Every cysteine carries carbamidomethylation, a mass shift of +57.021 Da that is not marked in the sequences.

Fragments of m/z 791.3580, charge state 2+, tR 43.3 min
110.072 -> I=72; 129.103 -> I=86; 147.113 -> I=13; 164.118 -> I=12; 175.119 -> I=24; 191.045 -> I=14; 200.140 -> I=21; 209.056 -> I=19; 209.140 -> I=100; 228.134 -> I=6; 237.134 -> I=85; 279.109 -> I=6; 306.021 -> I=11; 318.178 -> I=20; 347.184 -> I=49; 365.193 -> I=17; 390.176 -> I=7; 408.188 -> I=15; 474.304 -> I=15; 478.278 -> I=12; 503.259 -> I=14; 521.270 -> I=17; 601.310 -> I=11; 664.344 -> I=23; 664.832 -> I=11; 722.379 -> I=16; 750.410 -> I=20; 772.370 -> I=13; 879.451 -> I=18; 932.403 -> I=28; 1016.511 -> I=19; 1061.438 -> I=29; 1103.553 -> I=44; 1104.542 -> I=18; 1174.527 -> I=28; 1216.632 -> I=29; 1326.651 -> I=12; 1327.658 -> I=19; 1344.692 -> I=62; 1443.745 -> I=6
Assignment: EGAKLECGGGPWGNK with a sodium ion in place of a proton (+21.982 Da) (unlocalised) - high
Measured neutral mass: 1580.701 Da
What each peak is: y1-H2O 129.103; y10 1061.438; y11 1174.527; y9 932.403; y3 318.178; b2 209.056; b5 521.270; b4 408.188; b5-H2O 503.259; b2-H2O 191.045; y1 147.113; y8 772.370; y5 601.310; b4-H2O 390.176

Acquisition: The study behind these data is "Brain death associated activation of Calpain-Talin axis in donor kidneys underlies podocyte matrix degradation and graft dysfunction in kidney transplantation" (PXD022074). The sample comes from Homo sapiens. Sample details: run type: fraction series; material: kidney cortex biopsy, pooled; fraction: gel slice 13. Cleaved with trypsin. Spectra from Q Exactive HF.